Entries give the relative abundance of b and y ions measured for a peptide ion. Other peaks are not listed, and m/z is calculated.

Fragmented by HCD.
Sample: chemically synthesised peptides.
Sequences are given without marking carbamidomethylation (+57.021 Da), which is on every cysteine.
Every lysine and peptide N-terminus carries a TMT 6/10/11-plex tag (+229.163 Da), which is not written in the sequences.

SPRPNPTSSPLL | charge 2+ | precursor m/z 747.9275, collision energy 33
132.102=1 [y1]
245.186=6 [y2]
317.202=19 [b1]
342.239=39 [y3]
429.271=6 [y4]
490.280=6 [b7(2+)]
533.796=9 [b8(2+)]
570.356=6 [b3]
577.312=47 [b9(2+)]
589.830=2 [y11(2+)]
617.350=7 [y6]
625.838=14 [b10(2+)]
682.380=100 [b11(2+)]
714.403=6 [y7]
781.452=7 [b5]
925.499=2 [y9]
979.552=4 [b7]
1066.584=6 [b8]
1153.616=27 [b9]
1178.653=16 [y11]

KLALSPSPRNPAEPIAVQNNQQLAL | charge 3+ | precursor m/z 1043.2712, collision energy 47
132.102=8 [y1]
203.139=10 [y2]
294.218=12 [b1(2+)]
350.760=18 [b2(2+)]
386.278=41 [b3(2+)]
442.820=30 [b4(2+)]
486.336=35 [b5(2+)]
534.863=3 [b6(2+)]
578.379=33 [b7(2+)]
587.428=100 [b1]
700.512=43 [b2]
704.956=21 [b9(2+)]
761.977=20 [b10(2+)]
771.549=54 [b3]
810.503=5 [b11(2+)]
846.022=18 [b12(2+)]
884.633=38 [b4]
910.543=77 [b13(2+)]
959.070=26 [b14(2+)]
971.665=34 [b5]
1015.612=20 [b15(2+)]
1051.130=10 [b16(2+)]
1155.750=15 [b7]
1252.803=3 [b8]

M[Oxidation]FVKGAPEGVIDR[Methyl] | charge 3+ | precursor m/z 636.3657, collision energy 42
189.135=100 [y1]
304.162=4 [y2]
377.206=4 [b1]
400.219=3 [y7(2+)]
417.246=3 [y3]
516.314=2 [y4]
519.315=2 [b5(2+)]
524.274=1 [b2]
554.833=3 [b6(2+)]
573.336=16 [y5]
642.877=7 [y10(2+)]
667.881=1 [b8(2+)]
692.411=4 [y11(2+)]
696.391=3 [b9(2+)]
702.378=2 [y6]
745.926=1 [b10(2+)]
765.946=7 [y12(2+)]
799.431=14 [y7]
870.468=3 [y8]
927.489=10 [y9]
1284.747=1 [y10]

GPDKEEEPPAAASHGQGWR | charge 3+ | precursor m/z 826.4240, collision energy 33
175.119=29 [y1]
287.192=15 [b1]
361.198=6 [y2]
370.683=3 [y6(2+)]
384.244=2 [b2]
414.199=2 [y7(2+)]
418.220=8 [y3]
428.768=5 [b4(2+)]
449.718=2 [y8(2+)]
485.236=3 [y9(2+)]
493.290=17 [b5(2+)]
499.271=67 [b3]
520.755=3 [y10(2+)]
546.278=6 [y4]
557.811=50 [b6(2+)]
569.281=14 [y11(2+)]
603.300=27 [y5]
617.807=16 [y12(2+)]
622.332=58 [b7(2+)]
670.859=41 [b8(2+)]
719.385=6 [b9(2+)]
740.359=19 [y6]
754.904=13 [b10(2+)]
790.422=13 [b11(2+)]
825.941=28 [b12(2+)]
827.391=24 [y7]
856.529=3 [b4]
869.457=6 [b13(2+)]
898.428=24 [y8]
966.497=3 [b15(2+)]
969.465=26 [y9]
985.572=6 [b5]
990.000=13 [y16(2+)]
1040.502=23 [y10]
1047.514=3 [y17(2+)]
1096.040=5 [y18(2+)]
1114.615=14 [b6]
1137.555=51 [y11]
1152.077=7 [b18(2+)]
1234.608=100 [y12]
1243.657=22 [b7]
1363.650=12 [y13]
1492.693=9 [y14]
1508.800=3 [b10]
1621.735=3 [y15]

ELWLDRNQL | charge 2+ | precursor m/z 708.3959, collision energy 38
132.102=4 [y1]
359.213=96 [b1]
472.297=75 [b2]
521.798=42 [b6(2+)]
530.305=100 [y4]
578.819=21 [b7(2+)]
642.849=29 [b8(2+)]
645.331=17 [y5]
658.376=75 [b3]
758.416=23 [y6]
771.460=48 [b4]
886.487=80 [b5]
944.495=46 [y7]
1057.579=57 [y8]

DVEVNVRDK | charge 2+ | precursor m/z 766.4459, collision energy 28
345.197=87 [b1]
376.276=96 [y1]
444.266=21 [b2]
480.295=28 [y6(2+)]
491.303=24 [y2]
521.298=8 [b7(2+)]
544.817=7 [y7(2+)]
573.308=53 [b3]
578.812=26 [b8(2+)]
594.351=100 [y8(2+)]
647.404=7 [y3]
672.377=20 [b4]
746.472=8 [y4]
786.419=25 [b5]
860.515=13 [y5]
885.488=12 [b6]
959.584=25 [y6]
1041.589=8 [b7]
1088.626=21 [y7]
1156.616=39 [b8]
1187.695=51 [y8]

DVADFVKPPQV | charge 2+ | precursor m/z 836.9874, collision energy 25
343.198=4 [y3]
345.197=14 [b1]
440.250=100 [y4]
444.266=12 [b2]
515.303=9 [b3]
617.366=49 [b7(2+)]
630.330=49 [b4]
665.892=12 [b8(2+)]
777.398=13 [b5]
778.448=40 [b10(2+)]
797.508=24 [y5]
876.466=27 [b6]
896.577=9 [y6]
1043.645=36 [y7]
1158.672=9 [y8]
1229.709=10 [y9]
1233.724=75 [b7]